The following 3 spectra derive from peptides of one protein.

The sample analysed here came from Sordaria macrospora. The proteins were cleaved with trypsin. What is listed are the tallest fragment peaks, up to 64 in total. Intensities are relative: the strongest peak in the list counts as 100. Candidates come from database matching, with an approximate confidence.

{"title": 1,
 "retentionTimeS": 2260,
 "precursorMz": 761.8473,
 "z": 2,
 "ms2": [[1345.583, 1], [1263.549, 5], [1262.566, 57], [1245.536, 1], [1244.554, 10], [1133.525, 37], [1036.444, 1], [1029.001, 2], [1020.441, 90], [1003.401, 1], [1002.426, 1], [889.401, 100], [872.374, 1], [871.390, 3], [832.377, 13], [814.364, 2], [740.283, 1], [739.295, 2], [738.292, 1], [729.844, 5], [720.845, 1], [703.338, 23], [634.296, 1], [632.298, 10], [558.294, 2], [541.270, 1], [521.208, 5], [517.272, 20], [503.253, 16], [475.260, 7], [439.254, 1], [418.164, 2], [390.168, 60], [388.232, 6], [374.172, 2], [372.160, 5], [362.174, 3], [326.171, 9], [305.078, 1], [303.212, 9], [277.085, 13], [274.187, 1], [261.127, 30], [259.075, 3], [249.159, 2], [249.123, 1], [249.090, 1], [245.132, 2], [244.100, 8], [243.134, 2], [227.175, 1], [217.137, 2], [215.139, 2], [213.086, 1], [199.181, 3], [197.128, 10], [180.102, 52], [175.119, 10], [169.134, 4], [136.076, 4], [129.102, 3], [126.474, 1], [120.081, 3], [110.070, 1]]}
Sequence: IM[Oxidation]ELMGEADENVR, probability 99%
Peaks accounted for: 175.119: y1; 274.187: y2; 388.232: y3; 517.272: y4; 632.298: y5; 703.338: y6; 832.377: y7; 889.401: y8; 1020.441: y9; 1133.525: y10; 1262.566: y11; 261.127: b2; 390.168: b3; 503.253: b4; 634.296: b5; 814.364: y7-H2O; 871.390: y8-H2O; 872.374: y8-NH3; 1002.426: y9-H2O; 1244.554: y11-H2O; 1245.536: y11-NH3; 197.128: b2-CH4SO; 326.171: b3-CH4SO; 372.160: b3-H2O; 439.254: b4-CH4SO; 362.174: a3; 475.260: a4; 729.844: prec-CH4SO²⁺; 215.139: EL-CO internal; 217.137: LM-CO internal; 243.134: EL internal; 245.132: LM internal; 249.090: M[Oxidation]E-CO internal; 259.075: M[Oxidation]E-H2O internal; 277.085: M[Oxidation]E internal; 374.172: ELM internal; 521.208: M[Oxidation]ELM internal

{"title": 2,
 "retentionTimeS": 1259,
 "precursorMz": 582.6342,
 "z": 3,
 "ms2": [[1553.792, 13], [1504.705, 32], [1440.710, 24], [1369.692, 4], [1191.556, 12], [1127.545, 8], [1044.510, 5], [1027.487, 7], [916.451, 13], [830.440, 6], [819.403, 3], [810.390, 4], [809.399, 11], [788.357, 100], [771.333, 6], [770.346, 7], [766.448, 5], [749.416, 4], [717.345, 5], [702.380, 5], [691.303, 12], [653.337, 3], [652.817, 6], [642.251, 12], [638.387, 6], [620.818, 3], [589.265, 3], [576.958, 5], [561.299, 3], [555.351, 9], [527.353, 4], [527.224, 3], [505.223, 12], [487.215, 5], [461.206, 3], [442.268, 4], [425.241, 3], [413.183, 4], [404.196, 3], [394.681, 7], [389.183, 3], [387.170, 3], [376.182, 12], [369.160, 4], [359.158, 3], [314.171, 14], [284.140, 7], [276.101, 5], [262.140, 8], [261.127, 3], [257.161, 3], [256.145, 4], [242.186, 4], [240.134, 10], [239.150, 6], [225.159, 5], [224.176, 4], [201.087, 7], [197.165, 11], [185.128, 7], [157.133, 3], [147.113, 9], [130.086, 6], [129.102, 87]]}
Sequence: KLAEIM[Oxidation]QKPWENDK, probability 99%
Peaks accounted for: 147.113: y1; 262.140: y2; 376.182: y3; 505.223: y4; 691.303: y5; 788.357: y6; 394.681: y6²⁺; 916.451: y7; 1044.510: y8; 1191.556: y9; 652.817: y10²⁺; 717.345: y11²⁺; 1504.705: y12; 809.399: y13²⁺; 242.186: b2; 442.268: b4; 555.351: b5; 702.380: b6; 830.440: b7; 129.102: y1-H2O; 130.086: y1-NH3; 359.158: y3-NH3; 487.215: y4-H2O; 770.346: y6-H2O; 771.333: y6-NH3; 1027.487: y8-NH3; 1127.545: y9-CH4SO; 620.818: y10-CH4SO²⁺; 1440.710: y12-CH4SO; 1553.792: y13-CH4SO; 224.176: b2-H2O; 225.159: b2-NH3; 425.241: b4-NH3; 638.387: b6-CH4SO; 766.448: b7-CH4SO; 527.353: a5; 561.299: prec-CH4SO³⁺; 576.958: prec-NH3³⁺; 157.133: LA-CO internal; 185.128: LA internal; 201.087: AE internal; 256.145: PW-CO internal; 257.161: QK internal; 261.127: IM[Oxidation] internal; 276.101: M[Oxidation]Q internal; 284.140: PW internal; 314.171: LAE internal; 389.183: IM[Oxidation]Q internal; 404.196: M[Oxidation]QK internal; 413.183: PWE internal; 461.206: AEIM[Oxidation] internal; 527.224: PWEN internal; 642.251: PWEND internal

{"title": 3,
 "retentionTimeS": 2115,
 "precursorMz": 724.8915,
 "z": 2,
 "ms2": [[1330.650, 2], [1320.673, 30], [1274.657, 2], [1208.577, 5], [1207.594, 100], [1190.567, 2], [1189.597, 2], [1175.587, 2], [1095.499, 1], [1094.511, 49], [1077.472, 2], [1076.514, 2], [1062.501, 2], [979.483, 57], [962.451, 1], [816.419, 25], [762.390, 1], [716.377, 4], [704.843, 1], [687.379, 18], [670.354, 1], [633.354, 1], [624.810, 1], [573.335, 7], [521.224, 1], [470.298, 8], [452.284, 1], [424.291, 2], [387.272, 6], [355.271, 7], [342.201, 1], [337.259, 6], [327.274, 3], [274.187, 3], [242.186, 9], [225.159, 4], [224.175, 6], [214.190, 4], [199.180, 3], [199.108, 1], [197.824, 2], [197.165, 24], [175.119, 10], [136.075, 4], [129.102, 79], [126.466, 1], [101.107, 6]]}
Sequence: KILDYENGEIVR, probability 99%
Peaks accounted for: 175.119: y1; 274.187: y2; 387.272: y3; 573.335: y5; 687.379: y6; 816.419: y7; 979.483: y8; 1094.511: y9; 1207.594: y10; 1320.673: y11; 242.186: b2; 355.271: b3; 470.298: b4; 633.354: b5; 1062.501: b9; 1175.587: b10; 1274.657: b11; 670.354: y6-NH3; 962.451: y8-NH3; 1076.514: y9-H2O; 1077.472: y9-NH3; 1189.597: y10-H2O; 1190.567: y10-NH3; 224.175: b2-H2O; 225.159: b2-NH3; 337.259: b3-H2O; 452.284: b4-H2O; 101.107: a1; 214.190: a2; 327.274: a3; 716.377: prec-NH3²⁺; 342.201: ILD internal; 521.224: LDYE internal; 136.075: imm. Y

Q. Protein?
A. V-type proton ATPase subunit H (SMACR_04272, A0A8S9A232).

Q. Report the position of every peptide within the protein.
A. KILDYENGEIVR (393-404), KLAEIMQKPWENDK (405-418), IMELMGEADENVR (451-463).

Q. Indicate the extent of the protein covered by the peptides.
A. 39/481 residues (8%).